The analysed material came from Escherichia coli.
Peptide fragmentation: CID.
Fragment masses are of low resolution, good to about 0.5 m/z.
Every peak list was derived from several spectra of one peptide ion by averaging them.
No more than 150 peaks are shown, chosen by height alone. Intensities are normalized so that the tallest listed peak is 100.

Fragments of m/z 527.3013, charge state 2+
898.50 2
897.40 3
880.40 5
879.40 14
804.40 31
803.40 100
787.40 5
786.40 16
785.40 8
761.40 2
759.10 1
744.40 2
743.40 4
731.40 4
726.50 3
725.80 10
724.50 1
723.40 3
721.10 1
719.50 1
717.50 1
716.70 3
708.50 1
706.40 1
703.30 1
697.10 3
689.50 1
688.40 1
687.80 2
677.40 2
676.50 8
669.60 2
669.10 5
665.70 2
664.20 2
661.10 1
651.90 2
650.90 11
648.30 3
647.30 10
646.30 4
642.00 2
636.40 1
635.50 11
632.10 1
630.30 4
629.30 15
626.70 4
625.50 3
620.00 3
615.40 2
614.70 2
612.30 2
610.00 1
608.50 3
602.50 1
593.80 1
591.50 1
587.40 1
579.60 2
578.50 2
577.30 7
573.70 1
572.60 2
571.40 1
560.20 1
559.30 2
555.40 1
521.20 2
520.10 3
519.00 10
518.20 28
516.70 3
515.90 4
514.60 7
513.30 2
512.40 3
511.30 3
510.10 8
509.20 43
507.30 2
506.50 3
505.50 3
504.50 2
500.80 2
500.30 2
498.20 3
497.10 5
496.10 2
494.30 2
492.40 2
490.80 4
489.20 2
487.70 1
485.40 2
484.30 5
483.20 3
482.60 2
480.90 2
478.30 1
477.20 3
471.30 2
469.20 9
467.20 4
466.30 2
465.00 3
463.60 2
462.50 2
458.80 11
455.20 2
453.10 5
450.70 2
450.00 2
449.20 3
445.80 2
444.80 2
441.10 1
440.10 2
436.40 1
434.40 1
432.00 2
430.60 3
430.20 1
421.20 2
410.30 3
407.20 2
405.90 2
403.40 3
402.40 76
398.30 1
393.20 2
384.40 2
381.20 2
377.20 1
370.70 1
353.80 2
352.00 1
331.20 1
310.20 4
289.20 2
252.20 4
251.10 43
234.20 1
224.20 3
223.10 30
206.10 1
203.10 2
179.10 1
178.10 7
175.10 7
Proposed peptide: HIPEFVRR
Certainty: 99%
Formula: C48H76N16O11; Theoretical neutral mass: 1052.5879 Da; Matched intensity: 49%; Bonds covered: 5 of 7; Organism: Escherichia coli
Assignments:
- 175.10: y_1
- 577.30: y_4
- 803.40: y_6
- 402.40: y_6^2
- 458.80: y_7^2
- 251.10: b_2
- 477.20: b_4
- 723.40: b_6
- 879.40: b_7
- 785.40: y_6-H2O
- 786.40: y_6-NH3
- 223.10: a_2
- 518.20: precursor-H2O^2
- 478.30: b_4 isotope
- 724.50: b_6 isotope
- 787.40: y_6-NH3 isotope
- 804.40: y_6 isotope
- 880.40: b_7 isotope